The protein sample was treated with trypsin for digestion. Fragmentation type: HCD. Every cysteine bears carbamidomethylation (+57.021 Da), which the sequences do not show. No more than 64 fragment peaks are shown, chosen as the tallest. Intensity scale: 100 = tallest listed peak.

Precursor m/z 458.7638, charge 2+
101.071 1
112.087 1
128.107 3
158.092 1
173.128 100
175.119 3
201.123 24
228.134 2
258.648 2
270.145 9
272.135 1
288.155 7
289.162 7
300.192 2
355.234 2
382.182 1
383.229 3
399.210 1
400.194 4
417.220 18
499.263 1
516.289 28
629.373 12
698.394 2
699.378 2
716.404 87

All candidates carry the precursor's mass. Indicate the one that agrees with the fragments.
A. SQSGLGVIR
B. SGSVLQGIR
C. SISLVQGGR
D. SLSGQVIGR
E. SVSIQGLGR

Result: C, SISLVQGGR.

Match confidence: confident, 99%
Annotation:
101.07 → Imm-Q
112.09 → Imm-R-NH3
158.09 → y(1)-NH3+
173.13 → a(2)+
175.12 → y(1)+
201.12 → b(2)+
228.13 → internal-VQ
258.65 → y(5)++
270.15 → b(3)-H2O+
272.14 → y(3)-NH3+
288.16 → b(3)+
289.16 → y(3)+
300.19 → internal-SLV
383.23 → b(4)-H2O+
399.21 → y(4)-H2O+
400.19 → y(4)-NH3+
417.22 → y(4)+
499.26 → y(5)-NH3+
516.29 → y(5)+
629.37 → y(6)+
698.39 → y(7)-H2O+
699.38 → y(7)-NH3+
716.40 → y(7)+